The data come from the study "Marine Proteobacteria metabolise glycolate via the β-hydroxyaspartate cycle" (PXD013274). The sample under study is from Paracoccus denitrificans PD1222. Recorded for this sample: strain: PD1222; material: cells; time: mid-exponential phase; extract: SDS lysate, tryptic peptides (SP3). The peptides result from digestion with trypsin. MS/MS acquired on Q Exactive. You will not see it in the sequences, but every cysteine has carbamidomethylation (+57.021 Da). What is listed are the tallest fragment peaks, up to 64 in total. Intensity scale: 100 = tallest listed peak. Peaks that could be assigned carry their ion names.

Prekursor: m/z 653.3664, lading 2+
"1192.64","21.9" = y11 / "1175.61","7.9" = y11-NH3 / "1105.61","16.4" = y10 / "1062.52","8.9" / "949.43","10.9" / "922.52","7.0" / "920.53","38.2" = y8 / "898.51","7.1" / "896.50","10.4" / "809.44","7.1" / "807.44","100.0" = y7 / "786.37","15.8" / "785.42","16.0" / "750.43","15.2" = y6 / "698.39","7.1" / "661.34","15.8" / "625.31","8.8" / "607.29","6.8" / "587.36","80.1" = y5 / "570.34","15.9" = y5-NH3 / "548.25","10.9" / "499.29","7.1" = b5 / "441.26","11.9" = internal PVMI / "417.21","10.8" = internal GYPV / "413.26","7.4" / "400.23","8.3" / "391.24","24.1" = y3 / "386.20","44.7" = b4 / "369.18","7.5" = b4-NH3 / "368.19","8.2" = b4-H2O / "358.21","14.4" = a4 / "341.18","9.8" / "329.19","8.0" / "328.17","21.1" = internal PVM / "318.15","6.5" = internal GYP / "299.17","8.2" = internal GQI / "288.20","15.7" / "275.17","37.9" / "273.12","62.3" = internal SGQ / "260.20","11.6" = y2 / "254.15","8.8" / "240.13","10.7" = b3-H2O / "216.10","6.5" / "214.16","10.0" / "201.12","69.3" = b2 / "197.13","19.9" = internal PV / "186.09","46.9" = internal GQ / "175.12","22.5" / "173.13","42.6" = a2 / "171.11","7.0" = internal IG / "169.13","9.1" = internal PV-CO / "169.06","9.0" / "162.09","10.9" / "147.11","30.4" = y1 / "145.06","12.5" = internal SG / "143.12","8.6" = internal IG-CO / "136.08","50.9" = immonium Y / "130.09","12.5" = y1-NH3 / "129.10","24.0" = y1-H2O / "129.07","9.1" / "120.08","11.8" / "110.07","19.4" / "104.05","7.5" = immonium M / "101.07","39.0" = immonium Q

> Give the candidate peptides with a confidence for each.
ISGQIGYPVMIK
How sure: firm, 99%
Not ruled out: none

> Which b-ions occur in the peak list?
b2, b4 and b5.

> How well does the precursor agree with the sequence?
Theoretical m/z 653.3654; mass error +1.5 ppm.

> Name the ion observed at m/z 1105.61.
At m/z 1105.61: y10, corresponding to the last 10 residues (GQIGYPVMIK), charge 1+.